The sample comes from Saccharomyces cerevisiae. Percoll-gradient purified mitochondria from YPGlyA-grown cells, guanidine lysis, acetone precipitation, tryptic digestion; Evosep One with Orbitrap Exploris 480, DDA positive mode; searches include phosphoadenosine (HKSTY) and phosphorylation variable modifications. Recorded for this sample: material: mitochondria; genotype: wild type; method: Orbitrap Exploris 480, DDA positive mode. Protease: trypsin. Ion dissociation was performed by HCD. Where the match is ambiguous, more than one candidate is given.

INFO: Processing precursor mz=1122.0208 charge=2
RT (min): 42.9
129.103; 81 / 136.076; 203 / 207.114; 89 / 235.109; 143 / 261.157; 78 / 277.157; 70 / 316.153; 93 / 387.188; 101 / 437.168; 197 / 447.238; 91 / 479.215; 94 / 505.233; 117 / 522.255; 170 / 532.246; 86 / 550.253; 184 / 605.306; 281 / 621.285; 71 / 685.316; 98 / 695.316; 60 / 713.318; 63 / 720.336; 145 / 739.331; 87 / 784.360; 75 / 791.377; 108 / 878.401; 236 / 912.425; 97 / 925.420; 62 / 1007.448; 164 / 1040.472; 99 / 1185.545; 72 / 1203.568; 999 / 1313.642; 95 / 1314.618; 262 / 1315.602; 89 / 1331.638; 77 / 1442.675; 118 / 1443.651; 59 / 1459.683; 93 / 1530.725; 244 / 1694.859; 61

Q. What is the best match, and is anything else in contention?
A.
1) YASDLYAQQPVESADGTWNK: confident, 99%

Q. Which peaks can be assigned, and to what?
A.
| m/z | ion |
|---|---|
| 261.16 | y2 |
| 447.24 | y3 |
| 605.31 | y5 |
| 720.34 | y6 |
| 791.38 | y7 |
| 878.40 | y8 |
| 1007.45 | y9 |
| 1203.57 | y11 |
| 1331.64 | y12 |
| 1459.68 | y13 |
| 1530.73 | y14 |
| 235.11 | b2 |
| 437.17 | b4 |
| 550.25 | b5 |
| 713.32 | b6 |
| 784.36 | b7 |
| 912.43 | b8 |
| 1040.47 | b9 |
| 129.10 | y1-H2O |
| 1185.55 | y11-H2O |
| 1314.62 | y12-NH3 |
| 1442.68 | y13-NH3 |
| 532.25 | b5-H2O |
| 695.32 | b6-H2O |
| 207.11 | a2 |
| 522.26 | a5 |
| 277.16 | internal-LY |
| 316.15 | internal-SDL |
| 387.19 | internal-ASDL |
| 479.22 | internal-SDLY |
| 136.08 | immonium Y |

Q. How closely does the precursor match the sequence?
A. The m/z should be 1122.0162 in theory, so the error is +4.1 ppm.

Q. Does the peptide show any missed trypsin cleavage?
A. No, none.

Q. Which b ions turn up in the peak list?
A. b2, b4, b5, b6, b7, b8 and b9.

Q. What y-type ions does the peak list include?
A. y2, y3, y5, y6, y7, y8, y9, y11, y12, y13 and y14.